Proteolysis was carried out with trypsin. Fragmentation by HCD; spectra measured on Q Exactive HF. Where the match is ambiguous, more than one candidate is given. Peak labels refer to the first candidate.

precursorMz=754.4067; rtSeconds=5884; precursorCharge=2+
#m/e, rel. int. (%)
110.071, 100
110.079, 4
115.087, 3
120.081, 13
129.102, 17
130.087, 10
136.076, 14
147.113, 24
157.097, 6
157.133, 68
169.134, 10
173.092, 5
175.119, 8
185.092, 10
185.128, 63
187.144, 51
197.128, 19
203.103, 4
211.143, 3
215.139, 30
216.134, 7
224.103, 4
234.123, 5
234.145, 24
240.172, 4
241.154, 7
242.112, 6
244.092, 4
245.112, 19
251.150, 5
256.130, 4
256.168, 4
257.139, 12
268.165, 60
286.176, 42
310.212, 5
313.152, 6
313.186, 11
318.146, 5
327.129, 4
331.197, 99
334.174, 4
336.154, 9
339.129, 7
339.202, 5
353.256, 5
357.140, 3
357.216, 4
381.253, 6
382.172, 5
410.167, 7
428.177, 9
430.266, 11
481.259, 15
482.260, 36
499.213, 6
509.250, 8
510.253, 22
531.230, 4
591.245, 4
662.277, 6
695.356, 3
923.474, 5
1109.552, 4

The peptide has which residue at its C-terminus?
Lysine, i.e. K.

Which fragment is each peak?
y3 = 331.197 | a2 = 157.133 | b2 = 185.128 | b3-H2O = 268.165 | LT-CO internal = 187.144 | b3 = 286.176 | LT internal = 215.139 | y1 = 147.113 | y2 = 234.145 | VP internal = 197.128 | y1-H2O = 129.102 | immonium Y = 136.076 | y4 = 430.266 | y3-H2O = 313.186 | y1-NH3 = 130.087 | PS internal = 185.092 | VP-CO internal = 169.134 | TAY internal = 336.154 | y2-H2O = 216.134 | PS-CO internal = 157.097 | b4-H2O = 381.253 | TA internal = 173.092 | y9 = 923.474 | TAY-H2O internal = 318.146 | AYV internal = 334.174 | y11 = 1109.552 | ADG internal = 244.092 | TT internal = 203.103

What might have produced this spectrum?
{"ALTLADGTTAYVPSK": "99%"}

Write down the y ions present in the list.
y1, y2, y3, y4, y9 and y11.